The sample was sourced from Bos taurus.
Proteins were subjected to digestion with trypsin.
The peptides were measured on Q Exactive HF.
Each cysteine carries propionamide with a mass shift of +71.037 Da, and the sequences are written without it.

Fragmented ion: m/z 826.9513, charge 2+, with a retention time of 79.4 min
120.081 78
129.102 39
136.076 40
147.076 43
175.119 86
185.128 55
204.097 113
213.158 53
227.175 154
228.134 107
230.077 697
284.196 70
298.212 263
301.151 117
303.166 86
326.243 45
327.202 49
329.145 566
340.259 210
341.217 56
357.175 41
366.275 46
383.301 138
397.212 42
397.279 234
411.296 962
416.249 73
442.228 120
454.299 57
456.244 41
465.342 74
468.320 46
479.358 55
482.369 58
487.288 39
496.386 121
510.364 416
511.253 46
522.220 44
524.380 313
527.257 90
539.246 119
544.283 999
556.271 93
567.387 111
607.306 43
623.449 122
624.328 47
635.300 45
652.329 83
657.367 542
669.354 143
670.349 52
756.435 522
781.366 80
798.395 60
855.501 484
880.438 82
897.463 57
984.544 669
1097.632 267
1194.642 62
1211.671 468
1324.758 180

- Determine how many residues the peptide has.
  15 residues.

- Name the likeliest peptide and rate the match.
  DNVLNLEVVLPSGQR, confident, 99%

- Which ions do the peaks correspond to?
  175.12,y1+
213.16,int(VL)
228.13,int(LN)
230.08,b2+
301.15,a3+
327.20,int(NVL)
329.15,b3+
341.22,int(LNL)
357.18,int(NLE)
442.23,b4+
456.24,int(NLEV)
527.26,y5-NH3+
539.25,b5-NH3+
544.28,y5+
556.27,b5+
652.33,b6-NH3+
657.37,y6+
669.35,b6+
756.44,y7+
781.37,b7-NH3+
798.40,b7+
855.50,y8+
880.44,b8-NH3+
897.46,b8+
984.54,y9+
1097.63,y10+
1194.64,y11-NH3+
1211.67,y11+
1324.76,y12+